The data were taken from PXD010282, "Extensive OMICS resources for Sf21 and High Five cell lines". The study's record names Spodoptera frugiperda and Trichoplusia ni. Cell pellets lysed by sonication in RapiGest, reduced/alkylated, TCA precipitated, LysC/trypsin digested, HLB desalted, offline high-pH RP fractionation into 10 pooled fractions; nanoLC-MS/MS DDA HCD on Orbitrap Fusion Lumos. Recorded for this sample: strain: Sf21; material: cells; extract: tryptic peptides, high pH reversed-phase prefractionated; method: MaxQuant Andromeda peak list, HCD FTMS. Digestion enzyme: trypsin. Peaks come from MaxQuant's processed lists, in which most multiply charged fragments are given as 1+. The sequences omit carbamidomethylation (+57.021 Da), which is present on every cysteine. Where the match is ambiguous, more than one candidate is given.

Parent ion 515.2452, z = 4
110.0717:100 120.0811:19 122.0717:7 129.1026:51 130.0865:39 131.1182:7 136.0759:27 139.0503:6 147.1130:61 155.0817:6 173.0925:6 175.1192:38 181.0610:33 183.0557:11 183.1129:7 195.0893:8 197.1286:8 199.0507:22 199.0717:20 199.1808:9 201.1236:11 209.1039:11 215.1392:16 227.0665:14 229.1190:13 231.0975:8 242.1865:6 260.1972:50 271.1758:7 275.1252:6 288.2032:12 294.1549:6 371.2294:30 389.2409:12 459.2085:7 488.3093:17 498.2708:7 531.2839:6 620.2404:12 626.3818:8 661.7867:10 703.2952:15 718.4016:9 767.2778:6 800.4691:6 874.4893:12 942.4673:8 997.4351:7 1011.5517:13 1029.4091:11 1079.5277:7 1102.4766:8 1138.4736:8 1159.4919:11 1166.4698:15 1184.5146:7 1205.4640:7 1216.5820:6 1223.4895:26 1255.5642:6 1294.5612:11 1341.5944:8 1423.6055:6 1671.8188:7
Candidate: EDAAHNM(+15.99)YVHGVTEVEIK - fairly confident
Calculated monoisotopic mass: 2056.9524 Da | Matched intensity: 62% | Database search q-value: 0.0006 | Precursor neutral mass: 2056.952 Da | Order taken from the database: E1-A4, H5-V9, G11-V12, T13-E14
Explained peaks: 110.0717 (immonium H) | 129.1026 (y1-H2O) | 130.0865 (y1-NH3) | 136.0759 (immonium Y) | 147.1130 (y1) | 183.1129 (int(VT-H2O)) | 195.0893 (int(HG)) | 201.1236 (int(VT)) | 209.1039 (int(AH)) | 227.0665 (b2-H2O) | 229.1190 (int(EV)) | 231.0975 (int(TE)) | 242.1865 (y2-H2O) | 260.1972 (y2) | 294.1549 (int(VHG)) | 371.2294 (y3-H2O) | 389.2409 (y3) | 459.2085 (int(TEVE)) | 488.3093 (y4) | 620.2404 (b6-H2O) | 661.7867 (b12-H2O++) | 718.4016 (y6) | 767.2778 (b7-H2O) | 874.4893 (y8) | 1011.5517 (y9) | 1029.4091 (b9-H2O) | 1166.4698 (b10-H2O) | 1223.4895 (b11-H2O) | 1423.6055 (b13-H2O) | 1671.8188 (y14)